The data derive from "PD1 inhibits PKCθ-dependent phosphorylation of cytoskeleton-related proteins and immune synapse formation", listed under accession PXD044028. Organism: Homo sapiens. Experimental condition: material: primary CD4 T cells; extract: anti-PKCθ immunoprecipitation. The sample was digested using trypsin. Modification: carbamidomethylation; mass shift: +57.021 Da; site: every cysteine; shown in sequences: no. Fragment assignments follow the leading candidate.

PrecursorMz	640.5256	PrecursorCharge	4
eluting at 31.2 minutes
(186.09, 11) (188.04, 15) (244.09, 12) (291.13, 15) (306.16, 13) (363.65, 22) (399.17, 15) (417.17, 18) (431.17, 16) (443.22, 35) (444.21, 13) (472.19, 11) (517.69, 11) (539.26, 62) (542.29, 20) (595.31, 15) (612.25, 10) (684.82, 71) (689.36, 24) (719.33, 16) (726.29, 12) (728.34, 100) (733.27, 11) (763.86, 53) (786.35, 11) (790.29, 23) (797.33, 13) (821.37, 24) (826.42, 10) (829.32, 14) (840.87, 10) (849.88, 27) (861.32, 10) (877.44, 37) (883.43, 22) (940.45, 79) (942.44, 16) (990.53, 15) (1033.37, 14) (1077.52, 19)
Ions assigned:
y2 +MR	306.16
y3 +H	443.22
y4 +V	542.29
y5 +F	689.36
y6 +H	826.42
y7 +G	883.43
y8 +G	940.45
y9 +H	1077.52
y9++	539.26
y12++ +SGF	684.82
y13++ +S	728.34
y14++ +A	763.86
y15++ +D	821.37
y16++ +G	849.88
b8	733.27
b9 +G	790.29
b10 +A	861.32
b10++	431.17
b12 +GD	1033.37
y13-H2O++	719.33
y16-H2O++	840.87
b9-CH4SO	726.29
GGA internal	186.09
AGD internal	244.09
Proposed sequence: GM(+15.99)GGHGYGGAGDASSGFHGGHFVHMR
Conf.: 99%
Modifications: oxidation on M2
Chemical formula: C108H151N37O33S2
Theoretical neutral mass: 2558.0716 Da
Mass error: +0.6 ppm
Share of listed intensity explained: 73%
Bonds covered: 15 of 25
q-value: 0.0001
Protein: Heterogeneous nuclear ribonucleoprotein H3 (HNRNPH3, P31942)
Position in protein: 175-200
Organism: Homo sapiens
Measured neutral mass: 2558.073 Da
Residues the ladder does not order: G1-G8, S15-F17, M25-R26